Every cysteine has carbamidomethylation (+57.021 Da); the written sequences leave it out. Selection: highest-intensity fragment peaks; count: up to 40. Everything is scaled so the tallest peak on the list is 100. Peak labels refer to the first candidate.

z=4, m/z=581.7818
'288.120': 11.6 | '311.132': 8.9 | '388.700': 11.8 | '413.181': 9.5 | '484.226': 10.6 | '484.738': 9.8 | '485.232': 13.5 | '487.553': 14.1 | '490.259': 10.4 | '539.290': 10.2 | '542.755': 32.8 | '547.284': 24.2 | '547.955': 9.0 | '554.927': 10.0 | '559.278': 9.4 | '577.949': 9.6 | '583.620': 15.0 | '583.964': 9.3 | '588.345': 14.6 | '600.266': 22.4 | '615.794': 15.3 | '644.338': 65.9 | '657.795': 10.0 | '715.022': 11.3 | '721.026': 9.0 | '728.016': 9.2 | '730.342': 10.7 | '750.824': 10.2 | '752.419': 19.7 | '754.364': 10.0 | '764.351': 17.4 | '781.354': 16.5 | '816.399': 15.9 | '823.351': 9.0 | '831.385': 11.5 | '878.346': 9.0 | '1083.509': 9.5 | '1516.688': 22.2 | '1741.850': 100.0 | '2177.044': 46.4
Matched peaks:
644.338  y6+
2177.044  y20+
547.284  y5+
781.354  b14-H2O++
816.399  b8+
615.794  b11++
Putative peptide: FN[Deamidated]GGRPSVYHNFTTTPNNTAK
Match confidence: fairly confident, 85%
PTMs: deamidation on N2 | Calculated mass: 2323.0982 Da | Precursor mass error: -0.0 ppm | Matched intensity: 26% | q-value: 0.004 | Protein match: DUF4302 domain-containing protein (SAMN05444388_11094, A0A1M5SQK9) | Observed mass: 2323.098 Da | Stretches of unproven order: N2-V8, Y9-N11, F12-T15, N17-K21

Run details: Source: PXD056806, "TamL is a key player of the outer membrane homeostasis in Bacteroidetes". Material from Flavobacterium johnsoniae was analysed. Sample conditions: medium: CYE medium. Digested with trypsin. Analysis was carried out on timsTOF Pro.